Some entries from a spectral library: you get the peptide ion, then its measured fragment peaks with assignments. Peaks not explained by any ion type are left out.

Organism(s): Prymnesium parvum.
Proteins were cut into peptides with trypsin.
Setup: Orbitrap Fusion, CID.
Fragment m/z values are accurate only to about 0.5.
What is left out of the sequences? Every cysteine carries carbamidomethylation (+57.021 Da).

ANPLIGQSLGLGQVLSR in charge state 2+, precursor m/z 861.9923
474.35 Th / 30 [y4]
509.24 Th / 44 [b5]
566.29 Th / 18 [b6]
659.42 Th / 100 [y6]
694.29 Th / 19 [b7]
769.42 Th / 48 [y15++]
781.53 Th / 18 [b8]
829.49 Th / 91 [y8]
830.45 Th / 21 [y8 M+1]
852.96 Th / 36 [parent-H2O++]
894.49 Th / 35 [b9]
1029.61 Th / 44 [y10]
1036.56 Th / 22 [a11]
1064.56 Th / 53 [b11]
1065.65 Th / 21 [b11 M+1]
1196.76 Th / 19 [y12-H2O]
1214.66 Th / 75 [y12]
Estimated confidence: 0.99

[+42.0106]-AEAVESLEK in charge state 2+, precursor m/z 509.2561
243.08 Th / 32 [b2]
276.16 Th / 22 [y2]
314.05 Th / 68 [b3]
413.14 Th / 92 [b4]
452.77 Th / 31 [y8++]
476.32 Th / 44 [y4]
499.90 Th / 59 [parent-H2O++]
542.16 Th / 29 [b5]
605.31 Th / 100 [y5]
704.20 Th / 28 [y6]
775.40 Th / 17 [y7]
871.35 Th / 45 [b8]
Estimated confidence: 0.99

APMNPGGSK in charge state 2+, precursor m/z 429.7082
130.13 Th / 4 [y1-NH3]
141.07 Th / 10 [a2]
169.15 Th / 10 [b2]
282.22 Th / 5 [b3-H2O]
345.71 Th / 5 [y7++]
394.23 Th / 100 [y8++]
414.33 Th / 8 [b4]
420.63 Th / 60 [parent-H2O++]
445.23 Th / 29 [y5]
559.36 Th / 19 [y6]
560.29 Th / 5 [y6 M+1]
690.33 Th / 49 [y7]
Estimated confidence: 0.99

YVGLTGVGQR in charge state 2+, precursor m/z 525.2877
235.19 Th / 59 [a2]
263.12 Th / 38 [b2]
320.14 Th / 12 [b3]
360.22 Th / 19 [y3]
405.24 Th / 15 [a4]
433.32 Th / 21 [b4]
534.21 Th / 7 [b5]
617.35 Th / 46 [y6]
618.34 Th / 14 [y6 M+1]
787.49 Th / 100 [y8]
788.40 Th / 48 [y8 M+1]
Estimated confidence: 0.99